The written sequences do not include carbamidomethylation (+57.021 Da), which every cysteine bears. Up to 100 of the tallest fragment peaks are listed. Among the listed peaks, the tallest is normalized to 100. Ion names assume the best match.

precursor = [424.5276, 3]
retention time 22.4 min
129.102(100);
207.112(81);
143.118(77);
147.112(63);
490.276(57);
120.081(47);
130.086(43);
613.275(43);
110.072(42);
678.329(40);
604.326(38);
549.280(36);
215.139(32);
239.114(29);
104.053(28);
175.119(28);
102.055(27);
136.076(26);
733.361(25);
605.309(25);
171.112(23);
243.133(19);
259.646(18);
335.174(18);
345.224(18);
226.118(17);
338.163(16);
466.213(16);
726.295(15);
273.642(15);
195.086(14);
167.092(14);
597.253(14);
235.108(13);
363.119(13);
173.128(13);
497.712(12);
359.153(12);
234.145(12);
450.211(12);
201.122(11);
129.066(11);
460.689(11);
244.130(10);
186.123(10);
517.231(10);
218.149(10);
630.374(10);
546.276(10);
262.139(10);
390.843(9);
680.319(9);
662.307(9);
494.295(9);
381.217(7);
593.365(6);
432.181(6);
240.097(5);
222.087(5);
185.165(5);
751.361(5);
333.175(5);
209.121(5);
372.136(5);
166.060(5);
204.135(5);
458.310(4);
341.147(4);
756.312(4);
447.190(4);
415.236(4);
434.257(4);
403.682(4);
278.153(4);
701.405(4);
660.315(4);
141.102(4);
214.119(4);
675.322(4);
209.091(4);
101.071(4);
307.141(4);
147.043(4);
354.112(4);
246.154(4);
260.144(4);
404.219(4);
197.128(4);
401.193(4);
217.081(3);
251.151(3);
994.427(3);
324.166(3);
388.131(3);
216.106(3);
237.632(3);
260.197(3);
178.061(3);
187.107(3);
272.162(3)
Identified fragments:
y1 +K: 147.11
y2 +M: 278.15
y3 +G: 335.17
y4 +M: 466.21
y5 +M: 597.25
y6 +E: 726.30
y7++ +H: 432.18
y8++ +G: 460.69
y9++ +L: 517.23
y10+++ +H: 390.84
b2 +TH: 239.11
b5 +LGH: 546.28
b5++: 273.64
b6 +E: 675.32
b6++: 338.16
b7++ +M: 403.68
b9 +MG: 994.43
b9++: 497.71
y1-H2O: 129.10
y1-NH3: 130.09
y2-H2O: 260.14
immonium E: 102.06
immonium M: 104.05
immonium H: 110.07
Plausible peptides:
  THLGHEMMGMK - firm, 99%
Share of listed intensity explained: 33%; Bond coverage: 10 of 10; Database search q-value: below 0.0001; Source protein: Uncharacterized protein (A0A7M7TCF4); Position in protein: 197-207; Protein's organism: Nasonia vitripennis; Measured neutral mass: 1270.561 Da

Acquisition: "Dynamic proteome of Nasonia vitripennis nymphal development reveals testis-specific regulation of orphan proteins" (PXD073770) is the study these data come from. Sample species: Nasonia vitripennis. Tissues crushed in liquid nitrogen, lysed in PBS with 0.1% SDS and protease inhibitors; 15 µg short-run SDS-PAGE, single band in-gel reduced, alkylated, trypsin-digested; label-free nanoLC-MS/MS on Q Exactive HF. Cleavage enzyme: trypsin. Which instrument? Q Exactive HF.